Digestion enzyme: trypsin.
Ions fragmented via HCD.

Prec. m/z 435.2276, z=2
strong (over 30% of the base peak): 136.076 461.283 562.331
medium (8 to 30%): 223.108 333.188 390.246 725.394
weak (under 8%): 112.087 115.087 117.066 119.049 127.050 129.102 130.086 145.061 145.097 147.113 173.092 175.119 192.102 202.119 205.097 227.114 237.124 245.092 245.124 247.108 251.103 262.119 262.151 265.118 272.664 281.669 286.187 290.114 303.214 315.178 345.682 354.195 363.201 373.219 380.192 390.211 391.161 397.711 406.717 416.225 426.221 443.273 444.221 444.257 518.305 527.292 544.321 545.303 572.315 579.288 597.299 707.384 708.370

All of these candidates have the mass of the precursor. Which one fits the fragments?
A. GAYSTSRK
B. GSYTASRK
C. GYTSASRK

GSYTASRK, choice B. Tally of matched b and y ions: 4 for A, 10 for B and 5 for C.

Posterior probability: 99%
Annotated peaks: {"imm R-17": 112.087, "a(2)": 117.066, "b(2)-18": 127.050, "y(1)-18": 129.102, "y(1)-17": 130.086, "imm Y": 136.076, "b(2)": 145.061, "int TA-28": 145.097, "y(1)": 147.113, "int TA": 173.092, "int SY-28": 223.108, "int YT-28": 237.124, "int YT-18": 247.108, "int SY": 251.103, "int YT": 265.118, "y(5)-18^2+": 272.664, "y(5)^2+": 281.669, "y(2)-17": 286.187, "b(3)-18": 290.114, "y(2)": 303.214, "int ASR": 315.178, "y(6)-18^2+": 354.195, "y(6)^2+": 363.201, "y(3)-17": 373.219, "y(3)": 390.246, "b(4)-18": 391.161, "y(7)-18^2+": 397.711, "y(7)^2+": 406.717, "int TASR": 416.225, "prec-18^2+": 426.221, "y(4)-18": 443.273, "y(4)-17": 444.257, "y(4)": 461.283, "y(5)-18": 544.321, "y(5)-17": 545.303, "y(5)": 562.331, "y(6)-18": 707.384, "y(6)-17": 708.370, "y(6)": 725.394}